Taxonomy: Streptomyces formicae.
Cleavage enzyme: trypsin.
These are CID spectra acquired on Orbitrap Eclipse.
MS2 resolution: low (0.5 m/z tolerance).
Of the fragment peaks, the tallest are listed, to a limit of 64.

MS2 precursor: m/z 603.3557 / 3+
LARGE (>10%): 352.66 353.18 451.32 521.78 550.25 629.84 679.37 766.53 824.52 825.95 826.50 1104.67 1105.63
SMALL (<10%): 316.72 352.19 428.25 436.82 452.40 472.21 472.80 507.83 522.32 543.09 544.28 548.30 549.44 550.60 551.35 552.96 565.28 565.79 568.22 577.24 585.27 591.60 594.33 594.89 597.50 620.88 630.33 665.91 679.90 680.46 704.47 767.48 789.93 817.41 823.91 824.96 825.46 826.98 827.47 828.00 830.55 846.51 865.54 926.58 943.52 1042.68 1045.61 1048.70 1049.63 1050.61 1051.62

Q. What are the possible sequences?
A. [+304.2071]-RAGDPAAVSEVK[+304.2071]
Posterior probability: 0.99

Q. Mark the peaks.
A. b(4)(2+) at 352.66; y(8) at 1104.67; y(3) or b(11)(2+) at 679.37; y(1) at 451.32; b(8)(2+) at 521.78; b(10)(2+) or y(10)-18(2+) at 629.84; y(4) at 766.53; y(8)+i at 1105.63; y(2) at 550.25; b(9)(2+) at 565.28; b(4) at 704.47; b(7)(2+) at 472.21; y(4)+i at 767.48; b(7) at 943.52; y(1)+i at 452.40; b(6)(2+) at 436.82; y(5) at 865.54; y(8)(2+) at 552.96; b(8) at 1042.68